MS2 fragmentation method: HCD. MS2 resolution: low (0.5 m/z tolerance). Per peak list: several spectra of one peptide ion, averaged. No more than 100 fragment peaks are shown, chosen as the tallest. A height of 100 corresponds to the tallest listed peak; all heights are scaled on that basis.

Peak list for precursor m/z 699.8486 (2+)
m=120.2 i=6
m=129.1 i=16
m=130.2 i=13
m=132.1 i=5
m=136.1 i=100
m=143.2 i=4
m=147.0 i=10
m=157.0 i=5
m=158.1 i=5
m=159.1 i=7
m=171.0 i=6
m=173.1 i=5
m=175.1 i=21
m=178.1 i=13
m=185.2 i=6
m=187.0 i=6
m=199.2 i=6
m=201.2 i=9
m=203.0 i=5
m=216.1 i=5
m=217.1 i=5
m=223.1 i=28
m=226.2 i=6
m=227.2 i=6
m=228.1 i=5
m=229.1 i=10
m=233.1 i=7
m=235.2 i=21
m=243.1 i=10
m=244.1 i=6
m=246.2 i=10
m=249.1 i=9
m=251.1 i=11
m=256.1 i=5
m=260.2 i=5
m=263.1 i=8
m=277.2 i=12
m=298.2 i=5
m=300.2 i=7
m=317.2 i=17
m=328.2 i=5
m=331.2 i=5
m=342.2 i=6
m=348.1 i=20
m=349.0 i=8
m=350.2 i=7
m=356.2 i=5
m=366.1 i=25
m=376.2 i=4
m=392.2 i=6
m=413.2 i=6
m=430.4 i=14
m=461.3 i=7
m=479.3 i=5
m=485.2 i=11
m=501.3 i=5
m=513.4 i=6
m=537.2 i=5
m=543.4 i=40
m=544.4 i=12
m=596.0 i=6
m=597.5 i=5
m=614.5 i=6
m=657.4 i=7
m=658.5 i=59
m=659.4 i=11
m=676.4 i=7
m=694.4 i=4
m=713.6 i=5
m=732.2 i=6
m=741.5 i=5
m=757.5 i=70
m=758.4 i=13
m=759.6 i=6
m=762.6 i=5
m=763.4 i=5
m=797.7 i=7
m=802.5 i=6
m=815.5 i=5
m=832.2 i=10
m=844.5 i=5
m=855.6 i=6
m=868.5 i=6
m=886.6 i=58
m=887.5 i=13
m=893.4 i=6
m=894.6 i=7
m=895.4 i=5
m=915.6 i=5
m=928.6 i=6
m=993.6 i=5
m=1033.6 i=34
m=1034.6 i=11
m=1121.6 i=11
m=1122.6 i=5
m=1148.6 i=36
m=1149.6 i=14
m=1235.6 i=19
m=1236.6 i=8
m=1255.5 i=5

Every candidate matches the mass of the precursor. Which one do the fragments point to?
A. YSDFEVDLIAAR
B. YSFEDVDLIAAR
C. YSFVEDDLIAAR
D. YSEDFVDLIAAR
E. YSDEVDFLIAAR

Pick A, YSDFEVDLIAAR. Matches (b and y ions) = 15 for A, 12 for B, 11 for C, 11 for D and 10 for E.

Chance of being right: 0.99
Peaks accounted for: 175.1: y1 +R | 246.2: y2 +A | 317.2: y3 +A | 430.4: y4 +I | 543.4: y5 +L | 658.5: y6 +D | 757.5: y7 +V | 886.6: y8 +E | 1033.6: y9 +F | 1148.6: y10 +D | 1235.6: y11 +S | 251.1: b2 +YS | 366.1: b3 +D | 513.4: b4 +F | 229.1: y2-NH3 | 300.2: y3-NH3 | 868.5: y8-H2O | 233.1: b2-H2O | 348.1: b3-H2O | 223.1: a2 | 485.2: a4 | 120.2: Imm-F | 544.4: y5 iso1 | 659.4: y6 iso1 | 758.4: y7 iso1 | 887.5: y8 iso1 | 1034.6: y9 iso1 | 1149.6: y10 iso1 | 1236.6: y11 iso1